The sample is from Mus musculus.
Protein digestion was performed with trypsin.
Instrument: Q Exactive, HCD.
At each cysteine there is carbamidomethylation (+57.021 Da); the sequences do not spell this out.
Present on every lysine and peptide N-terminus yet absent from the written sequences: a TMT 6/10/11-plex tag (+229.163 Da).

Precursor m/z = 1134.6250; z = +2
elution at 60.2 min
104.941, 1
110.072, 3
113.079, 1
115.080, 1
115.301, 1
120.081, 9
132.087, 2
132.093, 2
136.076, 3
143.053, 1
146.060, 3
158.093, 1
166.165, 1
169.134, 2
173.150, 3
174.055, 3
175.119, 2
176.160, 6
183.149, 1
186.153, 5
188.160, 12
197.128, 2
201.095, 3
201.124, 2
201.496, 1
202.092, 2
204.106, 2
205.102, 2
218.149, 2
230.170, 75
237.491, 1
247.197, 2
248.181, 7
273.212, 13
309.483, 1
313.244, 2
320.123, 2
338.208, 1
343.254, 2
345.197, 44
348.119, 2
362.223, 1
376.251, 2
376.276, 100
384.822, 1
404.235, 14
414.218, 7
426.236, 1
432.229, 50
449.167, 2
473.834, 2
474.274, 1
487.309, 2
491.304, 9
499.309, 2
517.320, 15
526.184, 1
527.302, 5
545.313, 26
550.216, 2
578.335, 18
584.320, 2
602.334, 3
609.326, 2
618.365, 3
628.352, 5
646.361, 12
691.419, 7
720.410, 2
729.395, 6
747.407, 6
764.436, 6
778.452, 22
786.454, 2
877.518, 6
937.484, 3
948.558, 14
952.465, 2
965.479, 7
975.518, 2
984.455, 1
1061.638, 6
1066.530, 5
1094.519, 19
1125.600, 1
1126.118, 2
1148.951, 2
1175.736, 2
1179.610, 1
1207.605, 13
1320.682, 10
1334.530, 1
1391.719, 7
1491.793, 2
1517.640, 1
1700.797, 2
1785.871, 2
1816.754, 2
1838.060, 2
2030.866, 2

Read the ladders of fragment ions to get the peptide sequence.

For precursor m/z 1134.6250 and charge 2+: neutral mass 2267.235 Da.

y ladder, read from the C-terminal end, beginning with water plus a proton (19.018):
y1 376.276: +357.258 = K(+229.16)
y2 491.304: +115.028 = D
y3 578.335: +87.031 = S
y4 691.419: +113.084 = L/I
y5 778.452: +87.033 = S
y6 877.518: +99.066 = V
y7 948.558: +71.040 = A
y8 1061.638: +113.080 = L/I
MH+ exceeds the last y ion by 1206.60, corresponding to residues not identified by this step

Series: b; read from: N-terminus; start: a proton (1.007):
b1 345.197: +344.190 = D with the terminal +229.16
b2 432.229: +87.032 = S
b3 545.313: +113.084 = L/I
b4 646.361: +101.048 = T
b5 747.407: +101.046 = T
b? 965.479: +218.072 = a mass that would fit A + M(+15.99), or M + S
b? 1094.519: +129.040 = E
b? 1207.605: +113.086 = L/I
b? 1320.682: +113.077 = L/I
b? 1391.719: +71.037 = A

Putting the steps together: DSLTT[218.072 Da]ELLAVSLSDK. This is not a full sequence. L is written for L/I.

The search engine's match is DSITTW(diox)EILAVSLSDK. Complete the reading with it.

218.072 Da is W(diox), whose residues add up to 218.069.
Peptide mass: 2267.230 Da (calculated).

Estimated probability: 90%
Peak identities:
internal SI 201.124
whole tag 230.170
internal TW(diox) 320.123
b1 345.197
internal W(diox)E 348.119
y1 376.276
a2 404.235
b2-H2O 414.218
b2 432.229
internal TW(diox)E 449.167
y2-NH3 474.274
y2 491.304
a3 517.320
b3-H2O 527.302
b3 545.313
internal TTW(diox)E 550.216
y3 578.335
a4 618.365
b4-H2O 628.352
b4 646.361
y4 691.419
b5-H2O 729.395
b5 747.407
y5 778.452
y6 877.518
a6 937.484
y7 948.558
b6 965.479
y8 1061.638
a7 1066.530
b7 1094.519
p-NH3 2+ 1126.118
a8 1179.610
b8 1207.605
b9 1320.682
b10 1391.719